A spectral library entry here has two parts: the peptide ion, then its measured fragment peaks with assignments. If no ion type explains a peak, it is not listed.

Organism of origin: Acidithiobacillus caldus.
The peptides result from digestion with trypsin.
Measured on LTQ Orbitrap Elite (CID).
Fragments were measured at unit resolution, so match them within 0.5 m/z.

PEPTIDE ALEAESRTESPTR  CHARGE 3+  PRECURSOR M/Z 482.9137
(185.07, 57) [b2]
(314.32, 33) [b3]
(373.24, 23) [y3]
(460.35, 72) [y4]
(461.25, 22) [y4 iso1]
(467.34, 53) [y8++]
(531.94, 99) [y9++]
(567.49, 278) [y10++]
(623.05, 124) [y11-H2O++]
(632.05, 999) [y11++]
Certainty: 99%

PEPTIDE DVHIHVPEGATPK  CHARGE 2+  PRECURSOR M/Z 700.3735
(352.19, 167) [b3]
(465.32, 95) [b4]
(574.32, 91) [a5]
(602.38, 112) [b5 or y6]
(643.13, 239) [y12++]
(681.45, 157) [y7-H2O]
(682.40, 187) [y7-NH3]
(690.94, 999) [p-H2O++]
(798.50, 135) [y8 or b7]
(935.58, 282) [y9]
(936.52, 100) [y9 iso1]
(1048.67, 66) [y10]
Certainty: 99%

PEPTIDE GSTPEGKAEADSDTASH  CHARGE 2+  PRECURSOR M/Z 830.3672
(415.37, 144) [y4]
(594.97, 106) [y12++]
(617.24, 232) [y6]
(618.25, 73) [y6 iso1]
(708.06, 999) [y14++]
(732.56, 123) [y7]
(749.53, 181) [y15-H2O++]
(758.58, 180) [y15++]
(803.28, 287) [y8]
(804.44, 77) [y8 iso1]
(821.50, 406) [p-H2O++]
(857.56, 71) [b9]
(928.51, 70) [b10]
(932.66, 82) [y9]
(1003.65, 238) [y10]
(1043.56, 241) [b11]
(1245.58, 225) [b13]
(1414.87, 77) [y14]
(1417.87, 153) [b15]
(1486.85, 81) [b16-H2O]
(1504.76, 205) [b16]
(1505.74, 170) [b16 iso1]
Certainty: 90%